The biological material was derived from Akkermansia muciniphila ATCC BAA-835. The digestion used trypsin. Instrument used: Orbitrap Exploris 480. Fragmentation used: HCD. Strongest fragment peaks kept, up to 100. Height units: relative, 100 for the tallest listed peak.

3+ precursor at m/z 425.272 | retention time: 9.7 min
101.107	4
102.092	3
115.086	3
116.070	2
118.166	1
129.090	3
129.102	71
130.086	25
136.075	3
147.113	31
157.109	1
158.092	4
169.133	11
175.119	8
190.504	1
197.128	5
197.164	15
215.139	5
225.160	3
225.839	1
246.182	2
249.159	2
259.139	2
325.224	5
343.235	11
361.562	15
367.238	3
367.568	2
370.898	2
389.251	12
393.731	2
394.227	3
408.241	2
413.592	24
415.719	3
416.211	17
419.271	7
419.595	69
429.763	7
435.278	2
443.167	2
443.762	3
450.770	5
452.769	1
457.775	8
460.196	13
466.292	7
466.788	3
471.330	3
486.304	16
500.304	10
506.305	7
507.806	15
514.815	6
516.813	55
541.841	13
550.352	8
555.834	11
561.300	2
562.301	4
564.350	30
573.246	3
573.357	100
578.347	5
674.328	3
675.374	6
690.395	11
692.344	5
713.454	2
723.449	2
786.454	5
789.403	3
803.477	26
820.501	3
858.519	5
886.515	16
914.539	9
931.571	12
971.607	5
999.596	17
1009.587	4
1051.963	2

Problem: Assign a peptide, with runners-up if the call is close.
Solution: KIYRLEKPVK
Estimated confidence: confident

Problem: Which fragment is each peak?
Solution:
a1: 101.11
y1-H2O: 129.10
y1-NH3: 130.09
Y immonium: 136.08
y1: 147.11
PV-CO internal: 169.13
PV internal: 197.13
b2-NH3: 225.16
y2: 246.18
y3-H2O: 325.22
y3: 343.24
b6-NH3 2+: 393.73
precursor-H2O 3+: 419.27
precursor-NH3 3+: 419.60
y7 2+: 435.28
b7-NH3 2+: 457.78
b7 2+: 466.29
y4: 471.33
b8-NH3 2+: 506.31
y8-H2O 2+: 507.81
b8 2+: 514.82
y8 2+: 516.81
b9-NH3 2+: 555.83
YRLE internal: 562.30
b9 2+: 564.35
y9 2+: 573.36
y6: 713.45
b6-NH3: 786.45
b6: 803.48
b7-NH3: 914.54
b7: 931.57

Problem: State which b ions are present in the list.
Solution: b6, b7, b8 and b9.